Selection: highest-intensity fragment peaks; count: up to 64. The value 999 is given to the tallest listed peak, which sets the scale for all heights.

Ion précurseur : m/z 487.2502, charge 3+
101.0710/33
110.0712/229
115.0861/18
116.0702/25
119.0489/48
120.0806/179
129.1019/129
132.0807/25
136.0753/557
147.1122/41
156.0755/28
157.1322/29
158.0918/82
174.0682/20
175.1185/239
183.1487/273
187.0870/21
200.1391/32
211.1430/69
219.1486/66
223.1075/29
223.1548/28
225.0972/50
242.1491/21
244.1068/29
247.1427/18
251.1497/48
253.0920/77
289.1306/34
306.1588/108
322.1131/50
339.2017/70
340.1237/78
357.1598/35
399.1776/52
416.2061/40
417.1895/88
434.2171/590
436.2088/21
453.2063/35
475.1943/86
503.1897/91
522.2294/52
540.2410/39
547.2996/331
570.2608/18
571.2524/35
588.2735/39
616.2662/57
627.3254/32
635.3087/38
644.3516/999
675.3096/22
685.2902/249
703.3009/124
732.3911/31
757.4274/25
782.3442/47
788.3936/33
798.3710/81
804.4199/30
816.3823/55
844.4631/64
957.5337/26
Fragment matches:
  101.0710 immonium Q
  110.0712 immonium H
  136.0753 immonium Y
  158.0918 y1-NH3
  175.1185 y1
  183.1487 int LP-CO
  211.1430 int LP
  223.1075 a2
  223.1548 int HI-CO
  225.0972 int DH-CO
  242.1491 int IQ
  251.1497 int HI
  253.0920 int DH
  289.1306 y2-NH3
  306.1588 y2
  322.1131 int SDH-H2O
  339.2017 int PIQ
  340.1237 int SDH
  416.2061 y3-H2O
  417.1895 y3-NH3
  434.2171 y3
  453.2063 int SDHI
  475.1943 a4
  503.1897 b4
  547.2996 y4
  588.2735 a5
  616.2662 b5
  627.3254 y5-NH3
  644.3516 y5
  675.3096 a6
  685.2902 b6-H2O
  703.3009 b6
  757.4274 y6
  788.3936 a7
  798.3710 b7-H2O
  816.3823 b7
  844.4631 y7
Candidate: YSDHISLPIQMR
Confidence in the match: 99%
Molecular formula: C64H102N18O19S | Calculated mass: 1458.7289 Da | Error: -0.1 ppm | Share of listed intensity explained: 82% | Bond coverage: 8 of 11 | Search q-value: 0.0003 | Residues whose order the peaks leave open: Y1-H4

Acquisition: Proteins were subjected to digestion with trypsin. The instrument used was Q Exactive. Fragment peaks have been charge-reduced to 1+ wherever their charge could be determined.